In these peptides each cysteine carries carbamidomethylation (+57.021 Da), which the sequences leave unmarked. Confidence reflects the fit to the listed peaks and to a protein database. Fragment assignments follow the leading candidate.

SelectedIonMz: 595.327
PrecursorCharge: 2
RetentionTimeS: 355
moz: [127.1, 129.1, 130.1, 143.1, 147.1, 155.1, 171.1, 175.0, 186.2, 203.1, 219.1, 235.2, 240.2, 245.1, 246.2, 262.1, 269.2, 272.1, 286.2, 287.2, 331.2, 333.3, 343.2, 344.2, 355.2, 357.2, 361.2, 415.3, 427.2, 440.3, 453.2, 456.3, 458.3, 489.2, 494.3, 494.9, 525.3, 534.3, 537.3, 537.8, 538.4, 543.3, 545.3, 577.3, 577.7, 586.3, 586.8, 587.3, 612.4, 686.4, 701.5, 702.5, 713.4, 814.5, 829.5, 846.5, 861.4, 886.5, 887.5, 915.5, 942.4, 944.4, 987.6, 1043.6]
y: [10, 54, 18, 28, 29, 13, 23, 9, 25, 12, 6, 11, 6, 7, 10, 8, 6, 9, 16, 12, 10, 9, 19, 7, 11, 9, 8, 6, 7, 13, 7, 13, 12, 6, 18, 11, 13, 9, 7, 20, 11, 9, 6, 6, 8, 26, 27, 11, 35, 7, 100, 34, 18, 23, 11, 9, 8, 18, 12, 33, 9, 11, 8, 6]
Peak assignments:
| m/z | ion |
|---|---|
| 129.1 | y(1)-H2O |
| 147.1 | y(1) |
| 175.0 | a(2) |
| 203.1 | b(2) |
| 246.2 | y(2) |
| 286.2 | b(3)-H2O |
| 333.3 | y(3) |
| 343.2 | b(4)-H2O |
| 361.2 | b(4) |
| 415.3 | y(8)²⁺ |
| 489.2 | b(5) |
| 494.3 | y(10)²⁺ |
| 537.8 | y(11)²⁺ |
| 701.5 | y(7) |
| 702.5 | y(7) M+1 |
| 829.5 | y(8) |
| 886.5 | y(9) |
| 887.5 | y(9) M+1 |
| 944.4 | b(10) |
| 987.6 | y(10) |
| 1043.6 | b(11) |
Rank 1: DSTGKPLSASVK (99%)
Mods: none
Chemical formula: C50H88N14O19
Theoretical neutral mass: 1188.6350 Da
Matched intensity: 43%
Backbone bonds with an ion: 8 of 11
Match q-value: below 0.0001
Protein: Transcription initiation factor IIB (tfb, A9A3F1)
Species: Nitrosopumilus maritimus
Neutral mass: 1188.639 Da
Stretches of unproven order: P6-A9

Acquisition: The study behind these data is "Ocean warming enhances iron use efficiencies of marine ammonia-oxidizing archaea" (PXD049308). Sample: Nitrosopumilus maritimus SCM1. Sample conditions: strain: SCM1; material: whole cells; medium: trace metal clean medium with 1 mM ammonia. Protein digestion was performed with trypsin. What were the spectra measured on? Orbitrap Fusion. Low-resolution MS/MS; allow 0.5 m/z on fragment masses.